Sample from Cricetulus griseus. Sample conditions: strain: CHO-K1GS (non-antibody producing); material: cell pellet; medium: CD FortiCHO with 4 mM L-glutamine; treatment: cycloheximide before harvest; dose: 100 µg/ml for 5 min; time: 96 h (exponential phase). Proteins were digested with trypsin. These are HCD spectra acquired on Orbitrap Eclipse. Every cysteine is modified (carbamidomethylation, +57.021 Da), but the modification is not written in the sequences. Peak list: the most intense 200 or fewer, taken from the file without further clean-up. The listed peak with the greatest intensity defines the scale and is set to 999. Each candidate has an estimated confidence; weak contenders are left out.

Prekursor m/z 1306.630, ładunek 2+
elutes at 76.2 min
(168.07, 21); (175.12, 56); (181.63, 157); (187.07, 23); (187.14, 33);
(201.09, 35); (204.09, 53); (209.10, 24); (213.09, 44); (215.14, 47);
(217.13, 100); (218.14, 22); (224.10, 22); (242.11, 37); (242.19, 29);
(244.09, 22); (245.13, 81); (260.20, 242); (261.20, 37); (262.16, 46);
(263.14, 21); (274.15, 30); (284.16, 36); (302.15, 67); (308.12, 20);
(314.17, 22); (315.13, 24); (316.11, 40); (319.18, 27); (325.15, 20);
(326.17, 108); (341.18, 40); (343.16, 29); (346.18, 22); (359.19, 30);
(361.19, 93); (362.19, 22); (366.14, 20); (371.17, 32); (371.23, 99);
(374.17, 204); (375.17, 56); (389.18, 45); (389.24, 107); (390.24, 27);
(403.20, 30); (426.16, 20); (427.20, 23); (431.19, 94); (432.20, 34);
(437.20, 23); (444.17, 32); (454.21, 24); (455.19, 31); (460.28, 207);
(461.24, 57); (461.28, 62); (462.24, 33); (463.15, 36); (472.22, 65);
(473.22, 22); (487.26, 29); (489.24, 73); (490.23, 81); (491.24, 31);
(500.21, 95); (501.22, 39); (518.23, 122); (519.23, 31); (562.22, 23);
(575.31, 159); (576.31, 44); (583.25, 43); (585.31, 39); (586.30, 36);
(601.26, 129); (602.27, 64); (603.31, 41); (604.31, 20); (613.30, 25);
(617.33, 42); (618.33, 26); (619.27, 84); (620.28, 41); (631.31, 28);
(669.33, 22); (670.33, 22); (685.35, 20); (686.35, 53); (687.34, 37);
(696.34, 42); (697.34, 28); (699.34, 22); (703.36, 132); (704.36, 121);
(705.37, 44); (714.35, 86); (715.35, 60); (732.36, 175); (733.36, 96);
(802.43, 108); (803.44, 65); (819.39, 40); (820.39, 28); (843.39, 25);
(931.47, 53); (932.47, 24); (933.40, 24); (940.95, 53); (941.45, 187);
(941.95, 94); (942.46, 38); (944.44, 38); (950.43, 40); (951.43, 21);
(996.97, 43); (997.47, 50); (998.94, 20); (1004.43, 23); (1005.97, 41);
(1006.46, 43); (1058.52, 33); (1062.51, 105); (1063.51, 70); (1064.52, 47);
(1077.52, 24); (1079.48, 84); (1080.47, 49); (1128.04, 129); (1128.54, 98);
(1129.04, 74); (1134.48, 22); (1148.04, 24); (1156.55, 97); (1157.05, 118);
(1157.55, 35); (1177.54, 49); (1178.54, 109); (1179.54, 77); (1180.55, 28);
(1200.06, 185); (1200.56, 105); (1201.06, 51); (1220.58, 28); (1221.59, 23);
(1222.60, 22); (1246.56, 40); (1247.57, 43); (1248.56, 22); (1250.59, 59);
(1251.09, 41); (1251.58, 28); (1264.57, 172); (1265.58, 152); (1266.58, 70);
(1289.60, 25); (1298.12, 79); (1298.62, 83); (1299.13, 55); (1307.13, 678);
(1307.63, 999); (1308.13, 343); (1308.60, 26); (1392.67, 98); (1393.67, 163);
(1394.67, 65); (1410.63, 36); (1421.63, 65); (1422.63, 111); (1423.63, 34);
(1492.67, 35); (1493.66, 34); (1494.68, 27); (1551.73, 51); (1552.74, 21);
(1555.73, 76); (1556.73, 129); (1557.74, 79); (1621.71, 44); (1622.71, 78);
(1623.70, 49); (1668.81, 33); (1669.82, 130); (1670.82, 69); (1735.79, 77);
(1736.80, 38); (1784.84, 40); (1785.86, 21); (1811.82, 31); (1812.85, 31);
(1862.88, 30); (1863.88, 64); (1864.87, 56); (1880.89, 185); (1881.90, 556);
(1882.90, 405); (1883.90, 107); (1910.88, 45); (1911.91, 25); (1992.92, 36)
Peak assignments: y(2) at 260.20, y(3) at 389.24, y(4) at 460.28, y(5) at 575.31, y(6) at 703.36, y(7) at 802.43, y(8) at 931.47, y(9) at 1062.51, y(10) at 1177.54, y(11) at 1264.57, y(12) at 1392.67, y(13) at 1555.73, y(14) at 1668.81, y(16) at 1880.89, y(16) 2+ at 940.95, b(2) at 215.14, b(4) at 359.19, b(6) at 603.31, b(7) at 732.36, b(9) at 944.44, b(11) at 1220.58, y(2)-H2O at 242.19, y(3)-H2O at 371.23, y(6)-H2O at 685.35, y(11)-H2O at 1246.56, y(16)-H2O at 1862.88, y(16)-NH3 at 1863.88, y(17)-NH3 at 1992.92, b(3)-H2O at 284.16, b(4)-H2O at 341.18, b(6)-H2O at 585.31, b(7)-H2O at 714.35, a(2) at 187.14, a(7) at 704.36, prec-NH3 2+ at 1298.12, int. SGP-H2O at 224.10, int. SGP at 242.11, int. GPF at 302.15, int. AEL at 314.17, int. QDA at 315.13, int. DAE at 316.11, int. PDL at 326.17, int. VQD at 343.16, int. PFE at 374.17, int. SGPF at 389.18, int. GPFE at 431.19, int. QDAE at 444.17, int. SDME at 463.15, int. PDLY at 489.24, int. PDLYK at 617.33, y(2) 13C at 261.20, int. PFE 13C at 375.17, y(3) 13C at 390.24, int. GPFE 13C at 432.20, y(4) 13C at 461.28, y(5) 13C at 576.31, b(6) 13C at 604.31, int. PDLYK 13C at 618.33, a(7) 13C at 705.37, b(7)-H2O 13C at 715.35, b(7) 13C at 733.36, y(7) 13C at 803.44, y(8) 13C at 932.47, y(9) 13C at 1063.51, y(9) 13C2 at 1064.52, b(11) 13C at 1221.59, b(11) 13C2 at 1222.60, y(11)-H2O 13C at 1247.57, y(11)-H2O 13C2 at 1248.56, y(11) 13C at 1265.58, y(11) 13C2 at 1266.58, prec-NH3 2+ 13C at 1298.62, prec-NH3 2+ 13C2 at 1299.13, y(12) 13C at 1393.67, y(12) 13C2 at 1394.67, y(13) 13C at 1556.73, y(13) 13C2 at 1557.74, y(16)-NH3 13C at 1864.87
Shortlist:
  ITSGPFEPDLYKSDMEVQDAELK	99%
Calculated monoisotopic mass: 2611.2364 Da | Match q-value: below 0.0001 | From protein: Proliferation-associated protein 2G4 (Pa2g4, G3HRK0) | Residues whose order the peaks leave open: I1-T2, S3-G4, P5-F6, P8-D9, L22-K23